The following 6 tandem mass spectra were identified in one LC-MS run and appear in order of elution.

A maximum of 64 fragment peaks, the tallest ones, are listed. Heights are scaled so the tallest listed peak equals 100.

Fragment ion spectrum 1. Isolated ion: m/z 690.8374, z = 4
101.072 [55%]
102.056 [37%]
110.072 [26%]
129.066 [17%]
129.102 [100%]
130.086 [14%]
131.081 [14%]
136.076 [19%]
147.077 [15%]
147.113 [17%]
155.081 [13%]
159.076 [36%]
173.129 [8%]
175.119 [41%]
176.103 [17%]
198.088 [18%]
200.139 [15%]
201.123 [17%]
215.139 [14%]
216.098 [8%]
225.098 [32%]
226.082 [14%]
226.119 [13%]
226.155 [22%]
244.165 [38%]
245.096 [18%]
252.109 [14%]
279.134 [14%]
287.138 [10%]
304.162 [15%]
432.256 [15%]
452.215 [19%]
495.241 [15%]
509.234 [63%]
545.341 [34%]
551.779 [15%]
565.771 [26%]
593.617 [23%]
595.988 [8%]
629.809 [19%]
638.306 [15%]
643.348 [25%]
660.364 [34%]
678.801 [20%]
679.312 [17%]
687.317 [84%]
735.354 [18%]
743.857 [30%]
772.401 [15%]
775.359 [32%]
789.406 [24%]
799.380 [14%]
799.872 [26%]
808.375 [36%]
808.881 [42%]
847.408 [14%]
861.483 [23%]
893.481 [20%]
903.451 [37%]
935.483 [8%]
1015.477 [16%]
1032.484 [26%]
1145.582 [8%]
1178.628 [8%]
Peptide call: SHQREHQNIQDLEIENEDLKER
Estimated probability: 99%
Mods: none
Theoretical neutral mass: 2759.3223 Da
Precursor neutral mass: 2759.320 Da
Annotated peaks: 101.07 -> immonium Q, 102.06 -> immonium E, 110.07 -> immonium H, 175.12 -> y1, 225.10 -> b2, 287.14 -> y2-NH3, 304.16 -> y2, 432.26 -> y3, 452.22 -> b7^2+, 509.23 -> b8^2+, 545.34 -> y4, 565.77 -> b9^2+, 629.81 -> b10^2+, 638.31 -> b5, 643.35 -> y5-NH3, 660.36 -> y5, 678.80 -> b11-NH3^2+, 687.32 -> b11^2+, 735.35 -> b12-NH3^2+, 743.86 -> b12^2+, 775.36 -> b6, 789.41 -> y6, 799.38 -> b13-H2O^2+, 799.87 -> b13-NH3^2+, 808.38 -> b13^2+, 808.88 -> b13^2+ 13C, 903.45 -> y7, 1015.48 -> y8-NH3, 1032.48 -> y8, 1145.58 -> y9

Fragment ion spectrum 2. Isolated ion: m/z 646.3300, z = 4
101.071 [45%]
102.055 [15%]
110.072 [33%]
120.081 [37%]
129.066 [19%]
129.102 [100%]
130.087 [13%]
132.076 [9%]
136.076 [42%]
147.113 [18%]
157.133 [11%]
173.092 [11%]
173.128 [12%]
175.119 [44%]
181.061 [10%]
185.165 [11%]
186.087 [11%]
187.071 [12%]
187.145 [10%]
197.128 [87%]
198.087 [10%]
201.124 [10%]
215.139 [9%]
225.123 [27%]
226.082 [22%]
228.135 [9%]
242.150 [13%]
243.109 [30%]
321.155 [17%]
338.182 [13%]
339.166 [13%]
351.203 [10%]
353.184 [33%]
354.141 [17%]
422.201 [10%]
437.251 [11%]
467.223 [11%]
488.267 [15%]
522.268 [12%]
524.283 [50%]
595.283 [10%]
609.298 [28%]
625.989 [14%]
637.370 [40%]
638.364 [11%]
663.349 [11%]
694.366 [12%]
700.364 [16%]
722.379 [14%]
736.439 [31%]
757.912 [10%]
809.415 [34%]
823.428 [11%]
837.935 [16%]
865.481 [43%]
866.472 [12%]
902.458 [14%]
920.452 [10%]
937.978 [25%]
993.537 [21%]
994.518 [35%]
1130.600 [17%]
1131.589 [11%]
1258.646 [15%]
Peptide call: [Gln->pyro-Glu]-QLQNQLAEC[Carbamidomethyl]KKQHQEVISVYR
Estimated probability: 90%
Mods: cyclisation to pyroglutamate on the N-terminus and carbamidomethylation on C9
Theoretical neutral mass: 2581.3071 Da
Precursor neutral mass: 2581.291 Da
Annotated peaks: 101.07 -> immonium Q, 102.06 -> immonium E, 110.07 -> immonium H, 136.08 -> immonium Y, 173.13 -> IS-CO internal, 175.12 -> y1, 197.13 -> a2, 201.12 -> IS internal, 225.12 -> b2, 242.15 -> LQ internal, 243.11 -> QN internal, 321.16 -> y2-NH3, 338.18 -> y2, 353.18 -> b3, 437.25 -> y3, 467.22 -> b4, 488.27 -> y8-H2O^2+, 524.28 -> y4, 595.28 -> b5, 637.37 -> y5, 663.35 -> y16^3+, 736.44 -> y6, 757.91 -> y12^2+, 837.94 -> y13^2+, 865.48 -> y7, 902.46 -> y14^2+, 937.98 -> y15^2+, 993.54 -> y8, 994.52 -> y16^2+, 1130.60 -> y9, 1258.65 -> y10

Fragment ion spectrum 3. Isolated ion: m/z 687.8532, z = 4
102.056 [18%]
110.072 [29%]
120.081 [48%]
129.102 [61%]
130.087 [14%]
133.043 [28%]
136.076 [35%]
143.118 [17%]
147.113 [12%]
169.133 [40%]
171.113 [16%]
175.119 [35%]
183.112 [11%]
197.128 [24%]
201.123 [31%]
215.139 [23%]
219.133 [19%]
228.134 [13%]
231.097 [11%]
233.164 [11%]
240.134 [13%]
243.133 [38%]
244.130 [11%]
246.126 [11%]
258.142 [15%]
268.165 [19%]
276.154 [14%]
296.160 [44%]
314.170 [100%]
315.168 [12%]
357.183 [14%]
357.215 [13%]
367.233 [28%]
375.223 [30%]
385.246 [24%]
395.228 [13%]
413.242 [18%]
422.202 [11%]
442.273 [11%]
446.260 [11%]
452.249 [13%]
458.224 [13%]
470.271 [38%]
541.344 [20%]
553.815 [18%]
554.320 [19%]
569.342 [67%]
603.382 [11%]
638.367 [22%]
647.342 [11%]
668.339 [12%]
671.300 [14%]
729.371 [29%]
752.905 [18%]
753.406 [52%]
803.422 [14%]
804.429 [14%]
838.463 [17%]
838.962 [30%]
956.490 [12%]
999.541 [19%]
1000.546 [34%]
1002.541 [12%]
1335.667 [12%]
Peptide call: RAELVC[Carbamidomethyl]LNNTEISENSSDLSQKLK
Estimated probability: 90%
Mods: carbamidomethylation on C6
Theoretical neutral mass: 2747.3760 Da
Precursor neutral mass: 2747.384 Da
Annotated peaks: 102.06 -> immonium E, 129.10 -> y1-H2O, 130.09 -> y1-NH3, 133.04 -> immonium C(cam), 147.11 -> y1, 357.18 -> b3, 442.27 -> a4, 470.27 -> b4, 541.34 -> a5, 569.34 -> b5, 603.38 -> y5, 668.34 -> y12^2+, 729.37 -> b6, 956.49 -> b8, 1335.67 -> y12

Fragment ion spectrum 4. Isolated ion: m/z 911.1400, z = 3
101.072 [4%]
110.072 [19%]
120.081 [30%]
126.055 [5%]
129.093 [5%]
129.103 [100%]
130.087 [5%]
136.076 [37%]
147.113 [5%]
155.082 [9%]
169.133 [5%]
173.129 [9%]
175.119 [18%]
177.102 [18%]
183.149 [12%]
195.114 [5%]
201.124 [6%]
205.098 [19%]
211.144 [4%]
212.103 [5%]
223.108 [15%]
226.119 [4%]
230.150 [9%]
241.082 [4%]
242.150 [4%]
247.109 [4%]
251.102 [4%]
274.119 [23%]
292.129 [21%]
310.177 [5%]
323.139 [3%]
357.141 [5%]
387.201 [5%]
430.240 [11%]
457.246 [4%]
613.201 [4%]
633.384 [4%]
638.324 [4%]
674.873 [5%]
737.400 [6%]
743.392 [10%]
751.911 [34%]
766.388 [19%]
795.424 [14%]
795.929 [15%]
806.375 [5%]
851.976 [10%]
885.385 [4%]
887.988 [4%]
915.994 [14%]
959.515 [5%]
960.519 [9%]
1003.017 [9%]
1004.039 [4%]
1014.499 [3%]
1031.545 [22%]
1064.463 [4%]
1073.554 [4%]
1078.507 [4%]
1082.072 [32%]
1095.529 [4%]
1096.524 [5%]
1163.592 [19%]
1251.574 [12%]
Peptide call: GFSLYTGSSGALSPGGPQAQIAPRPASR at M+1
Estimated probability: 90%
Mods: none
Theoretical neutral mass: 2729.3885 Da
Precursor neutral mass: 2730.398 Da (M+1 peak)
Annotated peaks: 101.07 -> immonium Q, 120.08 -> immonium F, 136.08 -> immonium Y, 155.08 -> PG internal, 173.13 -> SL-CO internal, 175.12 -> y1, 177.10 -> a2, 201.12 -> SL internal, 205.10 -> b2, 212.10 -> PGG internal, 226.12 -> PQ internal, 242.15 -> QI internal, 274.12 -> b3-H2O, 292.13 -> b3, 387.20 -> b4-H2O, 430.24 -> y4, 674.87 -> y13^2+, 737.40 -> y7-NH3, 743.39 -> y15-NH3^2+, 751.91 -> y15^2+, 795.42 -> y16^2+, 795.93 -> y16^2+ 13C, 851.98 -> y17^2+, 915.99 -> y19^2+, 959.52 -> y20^2+, 1003.02 -> y21^2+, 1031.55 -> y22^2+, 1073.55 -> y23-NH3^2+, 1082.07 -> y23^2+, 1163.59 -> y24^2+

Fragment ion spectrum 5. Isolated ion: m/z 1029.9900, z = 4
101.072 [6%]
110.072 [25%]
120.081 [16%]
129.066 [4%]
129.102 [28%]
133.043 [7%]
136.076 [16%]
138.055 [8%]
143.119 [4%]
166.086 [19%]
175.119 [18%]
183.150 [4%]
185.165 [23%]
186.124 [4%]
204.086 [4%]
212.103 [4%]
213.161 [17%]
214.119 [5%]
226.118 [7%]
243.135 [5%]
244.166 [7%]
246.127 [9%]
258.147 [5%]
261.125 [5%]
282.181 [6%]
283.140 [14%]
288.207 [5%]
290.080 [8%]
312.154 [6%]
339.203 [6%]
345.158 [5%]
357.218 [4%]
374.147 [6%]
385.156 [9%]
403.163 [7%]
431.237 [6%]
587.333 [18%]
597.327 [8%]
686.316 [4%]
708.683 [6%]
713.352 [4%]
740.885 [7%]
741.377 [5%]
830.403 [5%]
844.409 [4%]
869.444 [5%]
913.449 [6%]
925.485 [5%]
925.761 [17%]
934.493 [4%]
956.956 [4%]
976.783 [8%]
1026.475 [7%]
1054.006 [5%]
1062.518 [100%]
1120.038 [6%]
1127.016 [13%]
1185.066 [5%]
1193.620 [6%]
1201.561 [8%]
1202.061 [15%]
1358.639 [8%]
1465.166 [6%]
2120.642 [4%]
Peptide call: VLEC[Carbamidomethyl]LASGIVM[Oxidation]PDGSGIYDPC[Carbamidomethyl]EKEATDAIGHLDRQQR
Estimated probability: 90%
Mods: carbamidomethylation on C4, oxidation on M11 and carbamidomethylation on C21
Theoretical neutral mass: 4115.9351 Da
Precursor neutral mass: 4115.931 Da
Annotated peaks: 101.07 -> immonium Q, 110.07 -> immonium H, 133.04 -> immonium C(cam), 136.08 -> immonium Y, 175.12 -> y1, 185.17 -> a2, 213.16 -> b2, 243.14 -> LE internal, 258.15 -> EK internal, 290.08 -> EC[Carbamidomethyl] internal, 345.16 -> C[Carbamidomethyl]LA internal, 385.16 -> LEC[Carbamidomethyl]-H2O internal, 403.16 -> LEC[Carbamidomethyl] internal, 431.24 -> y3, 587.33 -> y4, 597.33 -> y10^2+, 708.68 -> y18^3+, 740.89 -> y13^2+, 830.40 -> b8, 869.44 -> y15^2+, 925.49 -> b9-H2O, 934.49 -> y7-H2O, 976.78 -> y26^3+, 1054.01 -> y18-NH3^2+, 1062.52 -> y18^2+, 1120.04 -> y19^2+, 1201.56 -> y20^2+, 1202.06 -> y20^2+ 13C, 1358.64 -> y24^2+

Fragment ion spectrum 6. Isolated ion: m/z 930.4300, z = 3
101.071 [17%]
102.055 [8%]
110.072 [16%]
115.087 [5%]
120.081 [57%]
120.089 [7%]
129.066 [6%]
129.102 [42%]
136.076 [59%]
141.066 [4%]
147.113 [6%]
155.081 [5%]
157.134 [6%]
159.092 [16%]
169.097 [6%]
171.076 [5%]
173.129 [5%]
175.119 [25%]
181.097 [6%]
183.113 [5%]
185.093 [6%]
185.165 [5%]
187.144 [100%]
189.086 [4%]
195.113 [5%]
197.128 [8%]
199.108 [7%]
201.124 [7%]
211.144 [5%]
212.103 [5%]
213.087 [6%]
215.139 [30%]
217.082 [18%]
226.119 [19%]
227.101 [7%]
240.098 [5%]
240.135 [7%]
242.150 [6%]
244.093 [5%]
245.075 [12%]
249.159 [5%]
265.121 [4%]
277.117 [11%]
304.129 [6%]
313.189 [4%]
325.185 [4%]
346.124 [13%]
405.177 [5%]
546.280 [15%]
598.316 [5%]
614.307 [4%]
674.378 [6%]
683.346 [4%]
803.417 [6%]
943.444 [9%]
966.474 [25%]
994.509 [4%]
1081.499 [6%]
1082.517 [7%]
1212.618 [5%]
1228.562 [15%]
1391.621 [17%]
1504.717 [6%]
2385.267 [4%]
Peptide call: TITDEFEQGTYIYFDYEKWGQR
Estimated probability: 90%
Mods: none
Theoretical neutral mass: 2788.2657 Da
Precursor neutral mass: 2788.268 Da
Annotated peaks: 101.07 -> immonium Q, 102.06 -> immonium E, 120.08 -> immonium F, 136.08 -> immonium Y, 159.09 -> immonium W, 175.12 -> y1, 187.14 -> a2, 189.09 -> TD-CO internal, 197.13 -> b2-H2O, 215.14 -> b2, 217.08 -> TD internal, 245.08 -> DE internal, 277.12 -> EF internal, 346.12 -> TDE internal, 405.18 -> FEQ internal, 546.28 -> y4, 674.38 -> y5, 803.42 -> y6, 966.47 -> y7, 1081.50 -> y8, 1228.56 -> y9, 1391.62 -> y10, 1504.72 -> y11

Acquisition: The sample was prepared from Homo sapiens. Experimental condition: material: primary fibroblasts; treatment: untreated control; extract: nuclear protein fraction; method: LC-MS/MS Q Exactive, data-dependent, label-free. The peptides result from digestion with trypsin. The experiment used HCD for fragmentation.